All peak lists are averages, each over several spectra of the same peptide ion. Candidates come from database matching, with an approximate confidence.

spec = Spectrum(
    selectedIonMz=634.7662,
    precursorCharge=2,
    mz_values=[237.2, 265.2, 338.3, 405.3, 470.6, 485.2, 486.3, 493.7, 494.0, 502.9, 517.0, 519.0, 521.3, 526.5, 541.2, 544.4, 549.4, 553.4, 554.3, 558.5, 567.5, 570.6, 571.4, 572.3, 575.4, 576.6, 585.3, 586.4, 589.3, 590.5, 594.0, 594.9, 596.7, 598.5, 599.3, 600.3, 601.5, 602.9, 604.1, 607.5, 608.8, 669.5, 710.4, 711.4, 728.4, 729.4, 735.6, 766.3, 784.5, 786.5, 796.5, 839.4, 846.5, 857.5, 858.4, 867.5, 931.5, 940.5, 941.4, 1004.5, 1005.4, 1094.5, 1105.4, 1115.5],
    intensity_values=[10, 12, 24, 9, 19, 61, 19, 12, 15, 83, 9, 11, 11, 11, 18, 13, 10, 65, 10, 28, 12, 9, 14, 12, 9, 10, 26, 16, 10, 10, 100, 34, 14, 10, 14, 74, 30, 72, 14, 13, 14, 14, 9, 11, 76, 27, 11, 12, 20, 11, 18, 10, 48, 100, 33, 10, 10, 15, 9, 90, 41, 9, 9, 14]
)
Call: YTM(+15.99)EQDFYR (prob. 0.99)
PTMs: oxidation on M3
Chemical formula: C56H77N13O19S
Cleavages seen: 8 of 8
Source protein: Broad specificity amino-acid racemase YgeA (ygeA, P03813)
Position in protein: 127-135
Fragment annotation: 338.3 = y2, 485.2 = y3, 600.3 = y4, 728.4 = y5, 857.5 = y6, 1004.5 = y7, 502.9 = y7^2, 1105.4 = y8, 553.4 = y8^2, 265.2 = b2, 541.2 = b4, 669.5 = b5, 784.5 = b6, 931.5 = b7, 1094.5 = b8, 710.4 = y5-H2O, 711.4 = y5-NH3, 839.4 = y6-H2O, 766.3 = b6-H2O, 237.2 = a2, 486.3 = y3 isotope, 729.4 = y5 isotope, 858.4 = y6 isotope, 1005.4 = y7 isotope

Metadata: The material is from Escherichia coli. Fragmentation technique: CID. Expect fragment mass errors of up to 0.5 m/z.